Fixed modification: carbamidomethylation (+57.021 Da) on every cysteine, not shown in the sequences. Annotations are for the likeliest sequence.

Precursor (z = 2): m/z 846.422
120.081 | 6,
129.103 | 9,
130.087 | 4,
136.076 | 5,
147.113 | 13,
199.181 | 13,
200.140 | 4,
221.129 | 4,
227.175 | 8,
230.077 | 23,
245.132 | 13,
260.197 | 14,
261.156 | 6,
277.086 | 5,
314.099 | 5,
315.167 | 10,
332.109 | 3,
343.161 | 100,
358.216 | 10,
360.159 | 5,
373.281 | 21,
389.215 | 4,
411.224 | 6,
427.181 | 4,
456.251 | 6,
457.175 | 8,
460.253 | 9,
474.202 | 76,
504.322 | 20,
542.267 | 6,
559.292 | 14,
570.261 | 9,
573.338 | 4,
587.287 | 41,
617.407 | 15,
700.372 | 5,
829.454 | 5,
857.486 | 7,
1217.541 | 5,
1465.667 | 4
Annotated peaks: 147.113 is y1 | 261.156 is y2 | 389.215 is y3 | 460.253 is y4 | 573.338 is y5 | 857.486 is y8 | 332.109 is b3 | 129.103 is y1-H2O | 130.087 is y1-NH3 | 314.099 is b3-H2O | 427.181 is b4-H2O
Leading candidate: EDSIM[+15.9949]ELGNILAQNK as its M+1 isotope
Confidence: 0.90
Alternative assignments: n/a
Molecular formula: C70H119N19O27S
Calculated mass: 1689.8244 Da
Explained intensity: 13%
Observed mass: 1690.829 Da (M+1 peak)

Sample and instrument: Species in the dataset: Caenorhabditis elegans and Homo sapiens. Proteins were digested with trypsin. Run on Q Exactive HF, fragmented with HCD.